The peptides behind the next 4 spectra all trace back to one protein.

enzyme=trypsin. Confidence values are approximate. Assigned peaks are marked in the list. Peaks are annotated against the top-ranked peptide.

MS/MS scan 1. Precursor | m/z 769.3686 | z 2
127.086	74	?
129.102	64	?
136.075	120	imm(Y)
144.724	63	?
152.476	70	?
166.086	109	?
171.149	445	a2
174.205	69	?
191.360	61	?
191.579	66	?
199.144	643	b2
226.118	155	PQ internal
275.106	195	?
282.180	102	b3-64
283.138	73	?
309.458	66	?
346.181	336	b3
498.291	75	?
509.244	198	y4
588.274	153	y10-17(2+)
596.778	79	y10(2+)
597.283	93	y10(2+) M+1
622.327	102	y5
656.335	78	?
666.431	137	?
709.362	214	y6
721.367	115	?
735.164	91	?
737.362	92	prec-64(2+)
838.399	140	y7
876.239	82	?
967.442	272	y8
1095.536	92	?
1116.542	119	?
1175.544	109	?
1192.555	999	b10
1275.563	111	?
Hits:
1. VVM[Oxidation]PQEESIYGNR	99%

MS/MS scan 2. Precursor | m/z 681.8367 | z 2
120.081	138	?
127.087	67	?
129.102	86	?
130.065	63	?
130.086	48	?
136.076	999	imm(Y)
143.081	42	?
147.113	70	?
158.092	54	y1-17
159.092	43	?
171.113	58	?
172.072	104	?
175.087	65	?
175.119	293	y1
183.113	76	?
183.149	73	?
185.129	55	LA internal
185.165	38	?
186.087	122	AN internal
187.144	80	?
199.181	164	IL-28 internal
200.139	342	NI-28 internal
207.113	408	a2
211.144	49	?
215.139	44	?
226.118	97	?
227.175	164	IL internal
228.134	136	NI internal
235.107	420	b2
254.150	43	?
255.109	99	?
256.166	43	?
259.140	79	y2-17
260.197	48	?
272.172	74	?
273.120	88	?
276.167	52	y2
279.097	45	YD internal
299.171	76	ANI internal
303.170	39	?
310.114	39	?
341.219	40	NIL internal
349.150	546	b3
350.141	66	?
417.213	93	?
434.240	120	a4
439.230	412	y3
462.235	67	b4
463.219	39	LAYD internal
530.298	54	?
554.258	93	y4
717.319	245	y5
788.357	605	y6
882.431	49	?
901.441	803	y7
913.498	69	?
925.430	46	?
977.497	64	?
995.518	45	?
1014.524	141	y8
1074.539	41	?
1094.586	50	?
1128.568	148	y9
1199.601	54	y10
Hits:
1. YANILAYDYTR	99%

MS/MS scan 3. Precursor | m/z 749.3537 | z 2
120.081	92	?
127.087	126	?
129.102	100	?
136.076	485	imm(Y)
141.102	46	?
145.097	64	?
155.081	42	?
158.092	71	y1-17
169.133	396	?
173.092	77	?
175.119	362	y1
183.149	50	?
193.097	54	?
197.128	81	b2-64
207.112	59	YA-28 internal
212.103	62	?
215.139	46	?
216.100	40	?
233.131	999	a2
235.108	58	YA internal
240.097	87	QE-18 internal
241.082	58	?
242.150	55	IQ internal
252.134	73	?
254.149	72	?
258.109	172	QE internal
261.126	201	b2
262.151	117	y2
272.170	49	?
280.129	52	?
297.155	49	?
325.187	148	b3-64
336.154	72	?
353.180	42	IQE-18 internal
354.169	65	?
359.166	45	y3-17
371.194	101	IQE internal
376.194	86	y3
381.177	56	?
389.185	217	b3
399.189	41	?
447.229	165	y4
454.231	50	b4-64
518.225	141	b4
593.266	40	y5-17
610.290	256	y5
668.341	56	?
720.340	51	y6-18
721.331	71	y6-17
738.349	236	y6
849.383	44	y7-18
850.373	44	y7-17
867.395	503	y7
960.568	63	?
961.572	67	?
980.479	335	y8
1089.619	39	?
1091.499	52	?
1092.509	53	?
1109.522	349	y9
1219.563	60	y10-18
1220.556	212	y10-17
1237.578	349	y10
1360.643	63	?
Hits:
1. M[Oxidation]IQEIEQYANSR	99%

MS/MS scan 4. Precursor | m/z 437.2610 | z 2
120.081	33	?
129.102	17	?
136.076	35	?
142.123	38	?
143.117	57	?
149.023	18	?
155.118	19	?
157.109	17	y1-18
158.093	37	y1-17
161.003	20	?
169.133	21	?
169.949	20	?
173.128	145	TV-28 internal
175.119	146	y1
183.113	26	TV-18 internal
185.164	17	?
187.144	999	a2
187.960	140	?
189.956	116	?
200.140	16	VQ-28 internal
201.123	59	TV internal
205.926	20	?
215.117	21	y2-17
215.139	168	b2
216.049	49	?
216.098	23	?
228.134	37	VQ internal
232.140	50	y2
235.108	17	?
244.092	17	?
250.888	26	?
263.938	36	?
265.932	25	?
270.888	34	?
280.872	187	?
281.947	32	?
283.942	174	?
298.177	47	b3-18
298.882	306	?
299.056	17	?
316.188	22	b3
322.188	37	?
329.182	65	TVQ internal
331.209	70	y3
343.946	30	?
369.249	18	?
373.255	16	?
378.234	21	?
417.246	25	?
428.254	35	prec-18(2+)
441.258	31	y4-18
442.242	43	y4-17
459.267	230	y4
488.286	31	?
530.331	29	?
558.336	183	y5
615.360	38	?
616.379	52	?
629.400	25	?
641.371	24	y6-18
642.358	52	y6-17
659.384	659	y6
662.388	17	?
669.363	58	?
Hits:
1. TLTVQVGR	99%

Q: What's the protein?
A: protein-tyrosine-phosphatase (PTSG_13149, F2USN3, Salpingoeca rosetta).